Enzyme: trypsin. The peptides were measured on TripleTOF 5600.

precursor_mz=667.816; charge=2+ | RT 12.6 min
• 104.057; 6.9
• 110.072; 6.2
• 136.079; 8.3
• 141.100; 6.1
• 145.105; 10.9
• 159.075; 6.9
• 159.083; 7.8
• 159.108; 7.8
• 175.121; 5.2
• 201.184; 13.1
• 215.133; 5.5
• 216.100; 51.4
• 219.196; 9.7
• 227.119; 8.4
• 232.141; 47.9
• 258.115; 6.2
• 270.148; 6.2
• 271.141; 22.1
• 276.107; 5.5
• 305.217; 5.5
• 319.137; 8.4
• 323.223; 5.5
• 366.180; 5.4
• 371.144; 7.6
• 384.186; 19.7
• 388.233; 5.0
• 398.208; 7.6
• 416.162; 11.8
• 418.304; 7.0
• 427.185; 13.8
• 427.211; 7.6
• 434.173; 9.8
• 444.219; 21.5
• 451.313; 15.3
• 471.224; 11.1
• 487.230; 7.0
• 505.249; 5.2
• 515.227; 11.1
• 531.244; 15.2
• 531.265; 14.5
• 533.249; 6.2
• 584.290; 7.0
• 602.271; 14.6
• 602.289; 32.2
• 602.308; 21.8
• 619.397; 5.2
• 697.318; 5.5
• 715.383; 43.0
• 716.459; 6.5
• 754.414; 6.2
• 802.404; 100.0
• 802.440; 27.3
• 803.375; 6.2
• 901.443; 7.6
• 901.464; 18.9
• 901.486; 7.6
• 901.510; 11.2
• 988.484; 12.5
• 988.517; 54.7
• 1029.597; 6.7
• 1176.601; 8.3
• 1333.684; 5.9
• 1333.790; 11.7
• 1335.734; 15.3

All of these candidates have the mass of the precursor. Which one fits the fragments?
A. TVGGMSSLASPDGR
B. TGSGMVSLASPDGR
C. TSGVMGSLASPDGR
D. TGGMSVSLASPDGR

D, sequence TGGMSVSLASPDGR.

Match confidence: confident
Fragment matches: y1 (175.121), y2 (232.141), y4 (444.219), y5 (531.244), y6 (602.289), y7 (715.383), y8 (802.404), y9 (901.464), y10 (988.517), b2 (159.075), b3 (216.100), b5 (434.173), b6 (533.249), b11 (988.484), y4-NH3 (427.185), y6-H2O (584.290), b5-H2O (416.162), b6-H2O (515.227), b7-H2O (602.271), a6 (505.249)